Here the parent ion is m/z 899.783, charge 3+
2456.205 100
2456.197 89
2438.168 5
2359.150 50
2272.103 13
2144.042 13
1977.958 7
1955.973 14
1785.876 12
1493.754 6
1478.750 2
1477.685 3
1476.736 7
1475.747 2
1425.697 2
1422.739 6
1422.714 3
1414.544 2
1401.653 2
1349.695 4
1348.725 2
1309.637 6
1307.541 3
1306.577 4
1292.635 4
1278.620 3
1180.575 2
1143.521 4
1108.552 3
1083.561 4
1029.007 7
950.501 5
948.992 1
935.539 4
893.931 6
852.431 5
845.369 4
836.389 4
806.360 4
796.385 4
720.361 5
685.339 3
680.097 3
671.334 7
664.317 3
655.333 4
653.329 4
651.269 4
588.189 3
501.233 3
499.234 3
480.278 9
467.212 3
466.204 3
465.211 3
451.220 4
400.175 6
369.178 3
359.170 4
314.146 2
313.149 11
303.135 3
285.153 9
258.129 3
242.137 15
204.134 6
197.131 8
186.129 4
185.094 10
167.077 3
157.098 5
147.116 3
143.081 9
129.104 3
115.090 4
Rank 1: AAVPSGASTGIYEALELRDGGSDYLGK 0.99
PTMs: none | Calculated mass: 2696.3293 Da | Share of listed intensity explained: 47% | Bond coverage: 15 of 26 | Residues whose order the peaks leave open: G6-A7, G10-I11, Y12-E13, L17-D19, G20-D23, Y24-L25, G26-K27
Assignments: y24 at 2456.197; y23 at 2359.150; y18 at 1955.973; y22 at 2272.103; y20 at 2144.042; y16 at 1785.876; int(PSGA) at 313.149; b2 at 143.081; y4 at 480.278; y19^2+ at 1029.007; y14-NH3 at 1476.736; y14 at 1493.754; y2 at 204.134; y12 at 1309.637; y24-H2O at 2438.168; y8 at 796.385; y12^2+ at 655.333; int(PSGAST) at 501.233; y6-H2O at 664.317; y13 at 1422.714; y11 at 1180.575; y14-H2O at 1475.747

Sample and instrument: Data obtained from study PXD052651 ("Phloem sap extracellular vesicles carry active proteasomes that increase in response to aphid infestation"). Sample species: Cucumis melo var. momordica. Sample details: material: phloem sap extracellular vesicles. The proteins underwent trypsin digestion. MS used: TripleTOF 5600.